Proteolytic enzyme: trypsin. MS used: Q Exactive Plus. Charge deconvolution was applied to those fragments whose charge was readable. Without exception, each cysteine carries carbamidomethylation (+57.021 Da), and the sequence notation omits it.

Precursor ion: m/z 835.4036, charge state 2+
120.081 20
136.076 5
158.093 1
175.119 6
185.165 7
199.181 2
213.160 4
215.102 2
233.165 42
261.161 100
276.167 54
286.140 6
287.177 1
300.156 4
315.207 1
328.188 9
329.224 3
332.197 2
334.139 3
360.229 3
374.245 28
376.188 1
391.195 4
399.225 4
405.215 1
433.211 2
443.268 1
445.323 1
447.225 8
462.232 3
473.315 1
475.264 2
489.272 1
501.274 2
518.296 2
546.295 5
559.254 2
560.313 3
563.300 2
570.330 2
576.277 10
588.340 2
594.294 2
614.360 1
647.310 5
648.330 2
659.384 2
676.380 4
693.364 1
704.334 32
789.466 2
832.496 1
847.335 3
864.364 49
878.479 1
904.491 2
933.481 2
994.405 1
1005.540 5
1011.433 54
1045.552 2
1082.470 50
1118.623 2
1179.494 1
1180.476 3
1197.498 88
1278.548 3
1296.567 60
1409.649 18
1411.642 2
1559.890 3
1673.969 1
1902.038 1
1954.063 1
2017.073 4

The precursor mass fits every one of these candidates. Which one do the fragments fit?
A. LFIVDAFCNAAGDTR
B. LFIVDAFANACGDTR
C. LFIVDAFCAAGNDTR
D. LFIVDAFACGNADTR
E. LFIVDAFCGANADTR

The answer is E.

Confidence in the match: high, 99%
Ions assigned: immonium F at 120.081, y1-NH3 at 158.093, y1 at 175.119, internal IV-CO at 185.165, internal IV at 213.160, internal VD at 215.102, a2 at 233.165, b2 at 261.161, y2 at 276.167, internal VDA at 286.140, internal IVD at 328.188, internal DAF at 334.139, internal FIV at 360.229, b3 at 374.245, y3 at 391.195, internal IVDA at 399.225, internal VDAF at 433.211, y4 at 462.232, b4 at 473.315, y5-NH3 at 559.254, b5-H2O at 570.330, y5 at 576.277, b5 at 588.340, y6 at 647.310, b6 at 659.384, y7 at 704.334, y8-NH3 at 847.335, y8 at 864.364, y9-NH3 at 994.405, y9 at 1011.433, y10 at 1082.470, y11-H2O at 1179.494, y11-NH3 at 1180.476, y11 at 1197.498, y12-H2O at 1278.548, y12 at 1296.567, y13 at 1409.649